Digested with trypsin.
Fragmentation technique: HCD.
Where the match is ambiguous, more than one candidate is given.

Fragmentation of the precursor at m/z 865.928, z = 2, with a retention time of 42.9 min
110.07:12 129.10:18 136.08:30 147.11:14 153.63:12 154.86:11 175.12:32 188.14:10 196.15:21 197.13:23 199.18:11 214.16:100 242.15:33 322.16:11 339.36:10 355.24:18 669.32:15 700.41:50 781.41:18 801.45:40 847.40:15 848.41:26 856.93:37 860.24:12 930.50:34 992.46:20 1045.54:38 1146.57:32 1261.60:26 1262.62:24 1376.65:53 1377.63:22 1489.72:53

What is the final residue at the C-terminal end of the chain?
Arginine, symbol R.

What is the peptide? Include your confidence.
{"QIIDDTDETPSELVR": "99%"}

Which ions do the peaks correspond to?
{"y1": 175.12, "y6": 700.41, "y7": 801.45, "y8": 930.50, "y9": 1045.54, "y10": 1146.57, "y11": 1261.60, "y12": 1376.65, "y13": 1489.72, "b2": 242.15, "b3": 355.24, "b6-17": 669.32, "a2": 214.16, "parent-18(2+)": 856.93}

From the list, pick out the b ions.
b2 and b3.

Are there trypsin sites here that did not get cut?
No missed cleavages.

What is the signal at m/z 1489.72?
m/z 1489.72 is identified as y13, representing the last 13 residues (IDDTDETPSELVR), charge 1+.

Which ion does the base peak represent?
The m/z 214.16 peak is a2, meaning the first 2 residues (QI), charge 1+, minus CO.